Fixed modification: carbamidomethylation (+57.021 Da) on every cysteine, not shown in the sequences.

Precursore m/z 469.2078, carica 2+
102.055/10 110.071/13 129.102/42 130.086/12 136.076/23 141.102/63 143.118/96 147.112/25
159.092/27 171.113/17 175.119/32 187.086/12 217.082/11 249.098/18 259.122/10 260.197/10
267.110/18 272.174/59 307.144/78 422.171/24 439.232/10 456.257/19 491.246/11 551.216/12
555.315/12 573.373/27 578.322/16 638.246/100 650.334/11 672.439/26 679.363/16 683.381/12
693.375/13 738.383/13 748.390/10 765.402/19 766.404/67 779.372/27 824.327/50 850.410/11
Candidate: IWSEDCK [0.99]
Mods: only the fixed ones
Mass error: -0.1 ppm
Share of listed intensity explained: 41%
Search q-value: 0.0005
Order not fixed by the main ion series: none
Assigned peaks:
102.055/10[imm. E] 110.071/13[?] 129.102/42[y1-H2O+] 130.086/12[y1-NH3+] 136.076/23[?] 141.102/63[?] 143.118/96[?] 147.112/25[y1+]
159.092/27[imm. W] 171.113/17[?] 175.119/32[?] 187.086/12[?] 217.082/11[?] 249.098/18[?] 259.122/10[?] 260.197/10[?]
267.110/18[?] 272.174/59[a2+] 307.144/78[y2+] 422.171/24[y3+] 439.232/10[?] 456.257/19[?] 491.246/11[?] 551.216/12[y4+]
555.315/12[?] 573.373/27[?] 578.322/16[?] 638.246/100[y5+] 650.334/11[?] 672.439/26[?] 679.363/16[?] 683.381/12[?]
693.375/13[?] 738.383/13[?] 748.390/10[?] 765.402/19[?] 766.404/67[?] 779.372/27[?] 824.327/50[y6+] 850.410/11[?]

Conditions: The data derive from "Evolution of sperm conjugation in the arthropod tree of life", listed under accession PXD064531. Conditions of this sample: organism: Cuerna striata; material: spermatostyles (pooled from several males); extract: SDS-PAGE gel slice, in-gel tryptic digest; fraction: gel slice 2. Proteolysis: trypsin. The instrument in this experiment was Orbitrap Fusion Lumos.